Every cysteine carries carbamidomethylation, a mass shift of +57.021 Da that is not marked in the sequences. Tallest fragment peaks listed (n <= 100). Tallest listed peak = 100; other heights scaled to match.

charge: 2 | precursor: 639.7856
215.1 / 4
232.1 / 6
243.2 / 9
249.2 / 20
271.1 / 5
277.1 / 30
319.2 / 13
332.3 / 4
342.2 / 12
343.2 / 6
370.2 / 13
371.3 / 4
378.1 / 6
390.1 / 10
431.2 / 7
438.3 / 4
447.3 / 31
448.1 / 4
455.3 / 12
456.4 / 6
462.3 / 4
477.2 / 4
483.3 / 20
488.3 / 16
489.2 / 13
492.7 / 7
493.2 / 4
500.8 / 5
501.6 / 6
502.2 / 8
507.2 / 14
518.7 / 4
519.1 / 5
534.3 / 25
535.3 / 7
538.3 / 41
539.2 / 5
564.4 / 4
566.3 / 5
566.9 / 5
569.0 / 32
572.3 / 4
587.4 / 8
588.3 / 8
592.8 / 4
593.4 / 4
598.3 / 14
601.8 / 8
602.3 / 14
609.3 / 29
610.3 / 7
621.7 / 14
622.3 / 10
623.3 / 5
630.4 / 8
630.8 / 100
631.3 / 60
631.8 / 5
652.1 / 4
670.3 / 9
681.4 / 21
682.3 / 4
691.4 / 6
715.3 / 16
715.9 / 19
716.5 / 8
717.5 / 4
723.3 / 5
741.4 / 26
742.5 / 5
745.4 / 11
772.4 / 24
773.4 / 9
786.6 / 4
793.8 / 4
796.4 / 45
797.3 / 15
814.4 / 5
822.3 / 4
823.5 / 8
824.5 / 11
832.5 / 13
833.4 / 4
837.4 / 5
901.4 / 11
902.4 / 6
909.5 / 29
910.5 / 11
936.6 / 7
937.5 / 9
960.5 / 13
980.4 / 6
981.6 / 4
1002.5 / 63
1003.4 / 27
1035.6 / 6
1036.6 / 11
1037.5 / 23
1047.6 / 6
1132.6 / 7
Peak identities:
a2 249.2
b2 277.1
b3 378.1
b4 507.2
y4 538.3
y4 M+1 539.2
y5 609.3
y5 M+1 610.3
parent-18^2+ 630.8
b5 670.3
b6-18 723.3
b6 741.4
b6 M+1 742.5
y6 772.4
y6 M+1 773.4
y7 901.4
y7 M+1 902.4
y8 1002.5
y8 M+1 1003.4
b9 1132.6
Top hit: FETEYAPMYK, very high, 99%
Modified residues: none; Mass error: -5.6 ppm; Share of listed intensity explained: 35%; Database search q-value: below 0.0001; Protein match: NADP-dependent oxidoreductase domain-containing protein (AB1Y20_005318, A0AB34J3Y8); Organism: Prymnesium parvum; Observed mass: 1277.557 Da

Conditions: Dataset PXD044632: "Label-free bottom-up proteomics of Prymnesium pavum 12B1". Sample organism: Prymnesium parvum. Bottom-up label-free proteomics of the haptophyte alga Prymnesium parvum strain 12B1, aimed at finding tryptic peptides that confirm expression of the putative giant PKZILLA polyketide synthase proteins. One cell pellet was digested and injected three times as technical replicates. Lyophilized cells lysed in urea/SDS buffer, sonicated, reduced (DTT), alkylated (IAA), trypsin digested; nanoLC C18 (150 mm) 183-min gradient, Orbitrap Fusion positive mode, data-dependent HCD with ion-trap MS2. Sample details: strain: 12B1; material: lyophilized cell pellet; extract: tryptic peptides (urea/SDS lysate). enzyme=trypsin. Acquisition details: instrument Orbitrap Fusion, fragmentation CID. Fragment m/z values are accurate only to about 0.5.